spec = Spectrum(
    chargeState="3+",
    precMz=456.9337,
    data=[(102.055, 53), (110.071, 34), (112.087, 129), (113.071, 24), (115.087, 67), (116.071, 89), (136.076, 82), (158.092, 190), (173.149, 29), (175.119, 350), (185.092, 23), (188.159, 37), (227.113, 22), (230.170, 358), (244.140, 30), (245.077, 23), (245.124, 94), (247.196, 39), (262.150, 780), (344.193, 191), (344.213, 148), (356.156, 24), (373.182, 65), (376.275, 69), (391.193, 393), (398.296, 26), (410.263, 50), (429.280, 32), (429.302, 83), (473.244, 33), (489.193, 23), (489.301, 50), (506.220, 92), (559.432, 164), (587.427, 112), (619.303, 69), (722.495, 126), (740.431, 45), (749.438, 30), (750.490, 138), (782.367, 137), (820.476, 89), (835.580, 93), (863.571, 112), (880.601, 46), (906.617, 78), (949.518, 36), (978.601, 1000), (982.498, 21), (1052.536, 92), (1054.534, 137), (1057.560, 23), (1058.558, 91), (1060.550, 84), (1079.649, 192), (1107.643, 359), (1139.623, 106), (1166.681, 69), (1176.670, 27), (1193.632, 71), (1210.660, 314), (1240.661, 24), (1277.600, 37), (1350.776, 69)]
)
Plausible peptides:
1) [TMT6plex]-K[TMT6plex]YLDESR, 99%
Theoretical neutral mass: 1367.7815 Da
Error: -1.6 ppm
Cleavages seen: 6 of 6
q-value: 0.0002
Order not shown by the fragments: none
Peak annotations: {"y1 +R": 175.12, "y2 +S": 262.15, "y3 +E": 391.19, "y4 +D": 506.22, "y5 +L": 619.30, "y6 +Y": 782.37, "b1 +[TMT6plex]-K[TMT6plex]": 587.43, "b2 +Y": 750.49, "b3 +L": 863.57, "b4 +D": 978.60, "b5 +E": 1107.64, "y1-NH3": 158.09, "y2-H2O": 244.14, "y2-NH3": 245.12, "y3-H2O": 373.18, "y4-NH3": 489.19, "b6-H2O": 1176.67, "a1": 559.43, "a2": 722.50, "a3": 835.58, "a5": 1079.65, "int. DE": 245.08, "E immonium": 102.06, "R-NH3 immonium": 112.09, "Y immonium": 136.08, "whole tag": 230.17}

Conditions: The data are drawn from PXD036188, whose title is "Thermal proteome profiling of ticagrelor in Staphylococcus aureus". Sample: Staphylococcus aureus. Conditions of this sample: tmt mix: ticagrelor doses and temperatures (2D thermal proteome profiling). The protein sample was treated with trypsin for digestion. Instrument | Q Exactive.